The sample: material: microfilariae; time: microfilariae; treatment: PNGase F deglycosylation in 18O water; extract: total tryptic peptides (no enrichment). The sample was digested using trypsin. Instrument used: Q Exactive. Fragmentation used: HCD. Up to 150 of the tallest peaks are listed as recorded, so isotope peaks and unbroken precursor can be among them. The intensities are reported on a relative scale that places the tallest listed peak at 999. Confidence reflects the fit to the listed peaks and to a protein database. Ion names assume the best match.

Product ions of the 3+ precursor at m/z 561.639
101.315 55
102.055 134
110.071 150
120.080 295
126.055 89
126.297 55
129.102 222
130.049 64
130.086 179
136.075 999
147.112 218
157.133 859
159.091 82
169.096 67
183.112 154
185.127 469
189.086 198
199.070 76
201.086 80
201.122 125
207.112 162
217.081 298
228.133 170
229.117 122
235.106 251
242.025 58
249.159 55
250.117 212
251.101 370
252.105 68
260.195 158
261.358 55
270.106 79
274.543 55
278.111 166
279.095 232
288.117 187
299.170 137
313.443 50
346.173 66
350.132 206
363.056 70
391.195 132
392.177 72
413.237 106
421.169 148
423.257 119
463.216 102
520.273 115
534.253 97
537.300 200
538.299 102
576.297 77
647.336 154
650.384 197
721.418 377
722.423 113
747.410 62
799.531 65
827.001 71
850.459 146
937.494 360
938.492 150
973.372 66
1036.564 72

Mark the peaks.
{"147.112": "y1+", "260.195": "y2+", "423.257": "y3+", "537.300": "y4+", "650.384": "y5+", "721.418": "y6+", "850.459": "y7+", "937.494": "y8+", "1036.564": "y9+", "185.127": "b2+", "413.237": "b4+", "576.297": "b5+", "647.336": "b6+", "129.102": "y1-H2O+", "130.086": "y1-NH3+", "520.273": "y4-NH3+", "157.133": "a2+", "189.086": "internal-SE-CO", "199.070": "internal-SE-H2O", "201.086": "internal-EA", "201.122": "internal-LD-CO", "207.112": "internal-YA-CO", "217.081": "internal-SE", "228.133": "internal-LN", "229.117": "internal-LD", "235.106": "internal-YA", "250.117": "internal-NY-CO", "251.101": "internal-DY-CO", "270.106": "internal-SEA-H2O", "278.111": "internal-NY", "279.095": "internal-DY", "288.117": "internal-SEA", "299.170": "internal-ALN", "350.132": "internal-DYA", "391.195": "internal-LNY", "392.177": "internal-LDY", "463.216": "internal-LDYA", "102.055": "Imm-E", "136.075": "Imm-Y", "252.105": "internal-DY-CO isotope", "538.299": "y4+ isotope", "722.423": "y6+ isotope", "938.492": "y8+ isotope"}

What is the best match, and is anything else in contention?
{"ALLDYAVSEALNYLK": "99%"}

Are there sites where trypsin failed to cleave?
The peptide contains none.